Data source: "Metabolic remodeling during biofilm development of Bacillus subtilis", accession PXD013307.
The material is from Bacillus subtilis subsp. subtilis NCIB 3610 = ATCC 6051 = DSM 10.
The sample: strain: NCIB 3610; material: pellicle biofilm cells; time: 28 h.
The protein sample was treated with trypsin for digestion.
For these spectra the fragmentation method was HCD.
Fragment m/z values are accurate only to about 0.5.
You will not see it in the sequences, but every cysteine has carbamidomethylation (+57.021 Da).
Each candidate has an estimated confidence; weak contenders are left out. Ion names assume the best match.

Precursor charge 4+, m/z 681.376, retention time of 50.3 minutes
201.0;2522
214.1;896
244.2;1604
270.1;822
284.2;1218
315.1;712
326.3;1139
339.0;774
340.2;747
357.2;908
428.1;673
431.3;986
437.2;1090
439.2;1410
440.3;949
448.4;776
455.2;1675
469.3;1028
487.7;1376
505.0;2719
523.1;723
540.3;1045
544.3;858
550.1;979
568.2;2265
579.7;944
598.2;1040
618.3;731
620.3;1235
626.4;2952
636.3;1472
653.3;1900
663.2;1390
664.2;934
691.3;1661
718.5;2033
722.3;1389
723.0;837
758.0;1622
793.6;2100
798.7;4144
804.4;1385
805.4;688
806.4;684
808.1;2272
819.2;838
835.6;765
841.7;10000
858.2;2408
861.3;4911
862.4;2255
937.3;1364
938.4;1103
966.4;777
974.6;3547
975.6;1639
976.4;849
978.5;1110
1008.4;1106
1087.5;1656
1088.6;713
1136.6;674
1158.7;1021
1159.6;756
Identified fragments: {"244.2": "y2 +PK", "620.3": "y5 +GRY", "691.3": "y6 +A", "804.4": "y7 +L", "861.3": "y8 +G", "431.3": "y8^2+", "974.6": "y9 +I", "487.7": "y9^2+", "1087.5": "y10 +I", "544.3": "y10^2+", "722.3": "y14^2+", "758.0": "y15^2+ +A", "793.6": "y16^2+ +A", "858.2": "y17^2+ +E", "798.7": "y24^3+", "841.7": "y25^3+ +E", "201.0": "b2 +TV", "448.4": "b9^2+", "1008.4": "b10 +I", "505.0": "b10^2+", "1158.7": "y11 or b24^2+", "805.4": "y7 13C", "862.4": "y8 13C", "975.6": "y9 13C", "1088.6": "y10 13C"}
Peptide candidates:
* TVEGSRPAPIEAAGDIAIIGLAGRYPK | 99%
Mods: none
Calculated monoisotopic mass: 2721.4814 Da
Share of listed intensity explained: 55%
Cleavages seen: 14 of 26
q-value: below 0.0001
Protein match: Polyketide synthase PksL (pksL, Q05470)
Protein's organism: Bacillus subtilis
Order not fixed by the main ion series: T1-V2, G4-P9, G14-A17, G23-Y25, P26-K27